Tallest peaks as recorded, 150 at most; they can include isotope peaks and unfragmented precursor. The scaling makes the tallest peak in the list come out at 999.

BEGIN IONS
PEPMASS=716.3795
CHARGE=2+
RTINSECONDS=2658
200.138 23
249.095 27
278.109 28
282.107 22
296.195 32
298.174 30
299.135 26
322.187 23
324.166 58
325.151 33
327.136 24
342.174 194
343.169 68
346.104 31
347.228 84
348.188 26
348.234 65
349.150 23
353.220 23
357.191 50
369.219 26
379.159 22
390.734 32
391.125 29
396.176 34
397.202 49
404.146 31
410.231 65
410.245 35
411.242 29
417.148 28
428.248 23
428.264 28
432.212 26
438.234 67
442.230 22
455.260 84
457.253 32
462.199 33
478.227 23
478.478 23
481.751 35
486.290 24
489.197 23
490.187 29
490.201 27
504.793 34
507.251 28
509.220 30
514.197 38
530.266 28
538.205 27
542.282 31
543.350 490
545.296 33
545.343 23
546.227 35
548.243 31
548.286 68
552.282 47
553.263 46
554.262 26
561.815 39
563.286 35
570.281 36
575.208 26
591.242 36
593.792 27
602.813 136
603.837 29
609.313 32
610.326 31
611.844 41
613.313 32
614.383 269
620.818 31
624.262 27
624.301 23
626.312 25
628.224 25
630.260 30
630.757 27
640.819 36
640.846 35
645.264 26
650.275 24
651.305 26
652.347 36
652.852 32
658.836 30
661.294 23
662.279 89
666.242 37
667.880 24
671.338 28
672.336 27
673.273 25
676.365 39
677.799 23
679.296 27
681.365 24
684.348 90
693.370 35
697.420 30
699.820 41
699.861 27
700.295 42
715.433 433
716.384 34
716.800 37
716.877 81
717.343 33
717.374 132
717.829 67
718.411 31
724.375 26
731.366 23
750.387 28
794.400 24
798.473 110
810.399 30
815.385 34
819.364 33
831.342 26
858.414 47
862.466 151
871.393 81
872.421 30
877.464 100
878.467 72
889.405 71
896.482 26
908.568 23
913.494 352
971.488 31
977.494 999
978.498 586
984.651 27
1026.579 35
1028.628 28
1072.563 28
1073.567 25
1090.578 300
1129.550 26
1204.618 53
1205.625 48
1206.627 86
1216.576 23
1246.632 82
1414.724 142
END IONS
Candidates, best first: {"AGVNIDM[+15.9949]TAPVTVK": "high, 99%"}
Modifications: oxidation on M7
Chemical formula: C61H106N16O21S
Theoretical neutral mass: 1430.7439 Da
Error: +0.4 ppm
Share of listed intensity explained: 49%
Precursor neutral mass: 1430.744 Da
Peak identities: 977.494 is y9, 978.498 is y9 iso1, 543.350 is y5, 913.494 is y9-CH4SO, 1090.578 is y10, 614.383 is y6, 342.174 is b4, 862.466 is y8, 602.813 is y11++, 798.473 is y8-CH4SO, 347.228 is y3, 455.260 is b5, 871.393 is b9-H2O, 889.405 is b9, 438.234 is b5-NH3, 324.166 is b4-H2O, 1204.618 is y11, 1205.625 is y11 iso1, 553.263 is b6-NH3, 700.295 is b7-NH3, 652.347 is y12++, 570.281 is b6, 1026.579 is y10-CH4SO, 325.151 is b4-NH3, 652.852 is y12++ iso1, 298.174 is int(PVT), 697.420 is y7-H2O, 1072.563 is y10-H2O, 554.262 is b6-NH3 iso1, 1073.567 is y10-H2O iso1, 200.138 is a3, 442.230 is int(VNID)

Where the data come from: Cleaved with trypsin. For these measurements the instrument was timsTOF Pro.